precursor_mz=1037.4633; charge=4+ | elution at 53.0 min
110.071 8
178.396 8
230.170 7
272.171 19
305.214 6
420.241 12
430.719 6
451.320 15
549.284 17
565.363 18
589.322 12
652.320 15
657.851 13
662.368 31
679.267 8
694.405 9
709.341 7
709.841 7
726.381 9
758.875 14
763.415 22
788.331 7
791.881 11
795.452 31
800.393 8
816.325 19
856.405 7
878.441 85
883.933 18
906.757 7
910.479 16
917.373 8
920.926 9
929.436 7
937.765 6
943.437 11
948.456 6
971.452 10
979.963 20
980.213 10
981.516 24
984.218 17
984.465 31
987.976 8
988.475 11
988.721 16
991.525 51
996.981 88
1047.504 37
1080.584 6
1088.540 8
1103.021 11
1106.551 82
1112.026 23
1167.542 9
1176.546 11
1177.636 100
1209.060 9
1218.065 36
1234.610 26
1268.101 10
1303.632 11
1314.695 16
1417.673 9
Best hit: [+304.2071]-DELTDLDQS[+79.9663]NVTEET[+79.9663]PEGEEHHPVADTENK[+304.2071]
Estimated confidence: tentative, 55%
Other possibilities: [+304.2071]-DELTDLDQS[+79.9663]NVT[+79.9663]EETPEGEEHHPVADTENK[+304.2071] (tentative, 45%)
The fragments leave the site open.
Protein: Isoform 3 of SERPINE1 mRNA-binding protein 1 (SERBP1, Q8NC51-3)
Annotated peaks, taking the likeliest candidate:
m/z 451.320: y1
m/z 565.363: y2
m/z 694.405: y3
m/z 795.452: y4
m/z 910.479: y5
m/z 981.516: y6
m/z 1080.584: y7
m/z 1177.636: y8
m/z 589.322: y8++
m/z 1314.695: y9
m/z 657.851: y9++
m/z 726.381: y10++
m/z 883.933: y13++
m/z 948.456: y14++
m/z 996.981: y15++
m/z 420.241: b1
m/z 549.284: b2
m/z 662.368: b3
m/z 763.415: b4
m/z 878.441: b5
m/z 991.525: b6
m/z 1106.551: b7
m/z 1234.610: b8
m/z 987.976: y15-H2O++
m/z 988.475: y15-NH3++
m/z 1103.021: y17-H3PO4++
m/z 1167.542: y18-H3PO4++
m/z 1218.065: y19-H3PO4++
m/z 1088.540: b7-H2O
m/z 1303.632: b9-H3PO4
m/z 1417.673: b10-H3PO4
m/z 679.267: internal PEGEEH
m/z 110.071: imm(H)
m/z 305.214: intact tag

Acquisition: Sampled organism(s): Homo sapiens. Experimental condition: extract: phosphopeptide enrichment (Fe-NTA). The enzyme used for digestion was trypsin. These are HCD spectra acquired on Orbitrap Fusion Lumos.